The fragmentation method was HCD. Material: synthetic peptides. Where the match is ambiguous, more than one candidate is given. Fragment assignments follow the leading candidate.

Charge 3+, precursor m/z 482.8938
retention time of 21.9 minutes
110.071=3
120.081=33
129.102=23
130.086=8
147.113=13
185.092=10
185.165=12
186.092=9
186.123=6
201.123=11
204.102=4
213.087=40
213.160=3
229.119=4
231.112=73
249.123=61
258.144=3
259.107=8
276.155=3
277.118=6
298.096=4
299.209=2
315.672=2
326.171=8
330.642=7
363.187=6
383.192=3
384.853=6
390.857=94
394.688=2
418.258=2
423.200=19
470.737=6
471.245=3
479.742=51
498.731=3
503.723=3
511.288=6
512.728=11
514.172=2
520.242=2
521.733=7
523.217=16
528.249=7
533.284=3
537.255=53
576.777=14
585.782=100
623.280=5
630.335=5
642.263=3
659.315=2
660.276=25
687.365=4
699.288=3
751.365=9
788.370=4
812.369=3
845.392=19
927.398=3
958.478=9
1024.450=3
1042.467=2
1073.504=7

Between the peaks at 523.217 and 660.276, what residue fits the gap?
The gap is 137.059, which matches histidine (H), residue mass 137.059.

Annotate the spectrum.
y1 +K	147.113
y2 +E	276.155
y3 +S	363.187
y4 +C(cam)	523.217
y5 +H	660.276
y5^2	330.642
y6 +K	788.370
y6^2	394.688
y7 +G	845.392
y7^2	423.200
y8 +L	958.478
y8^2	479.742
y9 +D	1073.504
y9^2	537.255
y10^2 +P	585.782
y10^3	390.857
b2 +EF	277.118
y1-H2O	129.102
y1-NH3	130.086
y2-H2O	258.144
y5-H2O	642.263
y8-H2O^2	470.737
y9-H2O^2	528.249
y10-H2O^2	576.777
b2-H2O	259.107
a2	249.123
int(PD-CO)	185.092
int(GK)	186.123
int(DL-CO)	201.123
int(PD)	213.087
int(DL)	229.119
int(HC(cam))	298.096
int(LGK)	299.209
int(PDL)	326.171
int(PDLG)	383.192
int(PDLGK)	511.288
int(HC(cam)SE)	514.172
imm H	110.071
imm F	120.081

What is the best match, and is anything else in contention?
EFPDLGKHC(cam)SEK
Estimated probability: 0.99